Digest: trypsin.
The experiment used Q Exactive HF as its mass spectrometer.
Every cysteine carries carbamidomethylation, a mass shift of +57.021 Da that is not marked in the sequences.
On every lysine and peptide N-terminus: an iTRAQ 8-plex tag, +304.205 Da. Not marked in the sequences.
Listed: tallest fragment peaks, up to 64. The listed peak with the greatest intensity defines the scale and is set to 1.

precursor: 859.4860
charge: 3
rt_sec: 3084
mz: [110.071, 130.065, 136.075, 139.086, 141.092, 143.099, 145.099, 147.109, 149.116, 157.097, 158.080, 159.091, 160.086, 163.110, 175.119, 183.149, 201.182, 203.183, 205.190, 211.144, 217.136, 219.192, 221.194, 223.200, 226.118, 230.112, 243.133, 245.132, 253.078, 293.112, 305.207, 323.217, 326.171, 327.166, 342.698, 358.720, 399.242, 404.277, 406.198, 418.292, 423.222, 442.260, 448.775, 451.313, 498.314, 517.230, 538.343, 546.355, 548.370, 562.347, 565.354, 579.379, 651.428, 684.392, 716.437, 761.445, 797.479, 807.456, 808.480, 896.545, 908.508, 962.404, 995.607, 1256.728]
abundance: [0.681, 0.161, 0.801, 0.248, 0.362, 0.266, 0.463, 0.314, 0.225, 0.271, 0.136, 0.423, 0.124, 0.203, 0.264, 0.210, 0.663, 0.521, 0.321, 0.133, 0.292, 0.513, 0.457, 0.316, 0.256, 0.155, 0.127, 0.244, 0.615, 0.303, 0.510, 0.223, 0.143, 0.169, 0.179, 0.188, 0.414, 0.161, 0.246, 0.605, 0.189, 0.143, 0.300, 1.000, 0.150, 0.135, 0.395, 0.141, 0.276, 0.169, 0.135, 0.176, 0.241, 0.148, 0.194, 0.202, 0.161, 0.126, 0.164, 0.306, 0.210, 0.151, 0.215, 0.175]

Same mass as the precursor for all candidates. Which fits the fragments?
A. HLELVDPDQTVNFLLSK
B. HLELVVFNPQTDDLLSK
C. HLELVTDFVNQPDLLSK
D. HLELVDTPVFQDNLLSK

HLELVVFNPQTDDLLSK, candidate B.

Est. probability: 99%
Interpreted peaks: 110.071 [Imm-H]; 305.207 [cleaved tag]; 342.698 [b3 2+]; 399.242 [b4 2+]; 442.260 [b1]; 448.775 [b5 2+]; 451.313 [y1]; 498.314 [b6 2+]; 538.343 [y2]; 651.428 [y3]; 684.392 [b3]; 797.479 [b4]; 896.545 [b5]; 995.607 [b6]; 1256.728 [b8]